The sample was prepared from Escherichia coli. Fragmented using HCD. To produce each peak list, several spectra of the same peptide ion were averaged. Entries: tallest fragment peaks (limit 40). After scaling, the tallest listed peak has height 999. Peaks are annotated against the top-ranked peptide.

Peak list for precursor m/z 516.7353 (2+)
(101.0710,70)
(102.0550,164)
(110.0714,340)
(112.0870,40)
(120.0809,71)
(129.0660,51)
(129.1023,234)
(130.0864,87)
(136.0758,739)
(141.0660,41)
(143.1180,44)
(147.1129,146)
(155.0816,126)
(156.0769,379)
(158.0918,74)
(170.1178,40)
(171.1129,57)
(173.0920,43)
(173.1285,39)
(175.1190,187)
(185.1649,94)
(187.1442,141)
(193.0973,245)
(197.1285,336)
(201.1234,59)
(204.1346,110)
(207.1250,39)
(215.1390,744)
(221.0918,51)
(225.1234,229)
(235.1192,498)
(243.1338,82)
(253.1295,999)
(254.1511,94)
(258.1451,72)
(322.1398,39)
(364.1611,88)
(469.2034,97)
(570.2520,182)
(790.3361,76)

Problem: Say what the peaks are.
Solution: 156.08 y1; 253.13 y2; 469.20 y4; 570.25 y5; 790.34 y7; 243.13 b2; 235.12 y2-H2O; 364.16 y3-H2O; 225.12 b2-H2O; 102.06 a1; 215.14 a2; 143.12 int. LG-CO; 171.11 int. LG; 193.10 int. GY-CO; 221.09 int. GY; 322.14 int. GYT; 110.07 Imm-H; 136.08 Imm-Y

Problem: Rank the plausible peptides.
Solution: ELGYTSEPH (confidence 0.99)

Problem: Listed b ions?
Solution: b2.

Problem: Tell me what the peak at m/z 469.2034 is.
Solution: m/z 469.2034 is due to y4, that is, the last 4 residues (SEPH), charge 1+.